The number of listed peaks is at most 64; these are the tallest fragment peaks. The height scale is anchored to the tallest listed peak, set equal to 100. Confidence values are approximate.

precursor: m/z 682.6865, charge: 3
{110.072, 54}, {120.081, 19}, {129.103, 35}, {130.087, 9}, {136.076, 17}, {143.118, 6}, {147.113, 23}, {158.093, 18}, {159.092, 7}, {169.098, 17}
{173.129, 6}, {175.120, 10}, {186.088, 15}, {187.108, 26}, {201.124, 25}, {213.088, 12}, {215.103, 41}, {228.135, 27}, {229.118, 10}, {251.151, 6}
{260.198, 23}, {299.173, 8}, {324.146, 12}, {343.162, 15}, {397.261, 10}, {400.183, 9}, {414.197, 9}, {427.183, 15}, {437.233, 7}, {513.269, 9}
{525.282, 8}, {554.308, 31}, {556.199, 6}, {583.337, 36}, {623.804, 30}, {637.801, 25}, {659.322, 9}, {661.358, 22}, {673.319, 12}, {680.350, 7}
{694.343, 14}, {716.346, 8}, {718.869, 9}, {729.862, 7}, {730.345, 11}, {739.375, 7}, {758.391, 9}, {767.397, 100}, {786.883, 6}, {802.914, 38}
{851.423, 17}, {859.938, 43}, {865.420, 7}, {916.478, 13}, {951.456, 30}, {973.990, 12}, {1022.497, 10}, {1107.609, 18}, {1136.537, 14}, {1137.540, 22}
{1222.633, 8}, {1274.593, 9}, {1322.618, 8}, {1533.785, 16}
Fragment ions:
147.113	y1 +K
260.198	y2 +L
397.261	y3 +H
583.337	y4 +W
1107.609	y9
554.308	y9++
1222.633	y10 +D
661.358	y11++ +V
718.869	y12++ +D
1533.785	y13 +P
767.397	y13++
802.914	y14++ +A
859.938	y15++ +N
916.478	y16++ +I
973.990	y17++ +D
215.103	b2 +VD
513.269	b5 +INA
129.103	y1-H2O
130.087	y1-NH3
680.350	y5-H2O
758.391	y13-H2O++
851.423	y15-NH3++
187.108	a2
158.093	NA-CO internal
169.098	AP internal
186.088	NA internal
201.124	DI-CO internal
213.088	PD internal
228.135	IN internal
229.118	DI internal
251.151	HL internal
299.173	INA internal
324.146	WH internal
343.162	DIN internal
414.197	DINA internal
427.183	PDVD internal
437.233	WHL internal
110.072	Imm-H
159.092	Imm-W
Candidates:
#1 VDINAPDVDVRGPDWHLK | 99%
Modifications: none
Chemical formula: C91H140N26O28
Precursor mass error: +2.3 ppm
Share of listed intensity explained: 72%
Backbone bonds with an ion: 13 of 17
Neutral mass: 2045.038 Da
Order taken from the database: V10-D14

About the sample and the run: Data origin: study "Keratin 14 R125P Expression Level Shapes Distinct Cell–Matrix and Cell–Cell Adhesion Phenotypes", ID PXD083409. Species sampled: Homo sapiens. The sample: material: integrin adhesion complexes from keratinocytes; time: 72 h culture; extract: DTBP-crosslinked integrin adhesion complex isolation, in-gel trypsin digestion. Digestion was done with trypsin. Measured on Q Exactive HF.